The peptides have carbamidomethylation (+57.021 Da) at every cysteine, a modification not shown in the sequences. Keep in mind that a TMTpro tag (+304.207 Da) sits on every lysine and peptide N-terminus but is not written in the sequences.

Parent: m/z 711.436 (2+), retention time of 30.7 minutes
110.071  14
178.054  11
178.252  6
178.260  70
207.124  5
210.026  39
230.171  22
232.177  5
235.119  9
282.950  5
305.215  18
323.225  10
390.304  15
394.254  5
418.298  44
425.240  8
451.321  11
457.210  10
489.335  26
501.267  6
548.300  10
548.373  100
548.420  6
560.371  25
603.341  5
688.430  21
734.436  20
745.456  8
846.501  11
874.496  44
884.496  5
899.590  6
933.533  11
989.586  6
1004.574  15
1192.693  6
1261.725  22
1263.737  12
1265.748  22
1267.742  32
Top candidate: LAAQGEPK
Assignment confidence: firm, 99%
Chemical formula: C51[13C]14H110N12[15N]4O18 | Theoretical neutral mass: 1420.8535 Da | Cleavages seen: 7 of 7 | Source protein: Mitochondrial thiamine pyrophosphate carrier (Slc25a19, Q9DAM5) | Precursor neutral mass: 1420.857 Da | Residues whose order the peaks leave open: none
Assignments: 305.215 intact tag | 390.304 a1 | 418.298 b1 | 451.321 y1 | 489.335 b2 | 548.373 y2 | 560.371 b3 | 688.430 b4 | 734.436 y4 | 745.456 b5 | 846.501 a6 | 874.496 b6 | 933.533 y6 | 1004.574 y7

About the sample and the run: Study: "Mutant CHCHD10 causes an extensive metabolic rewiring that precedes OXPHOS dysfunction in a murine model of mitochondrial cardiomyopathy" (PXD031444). The sample was obtained from Mus musculus. The sample: material: heart. Proteins were digested with trypsin. Fragmentation was carried out by HCD, with Orbitrap Fusion Lumos as the instrument.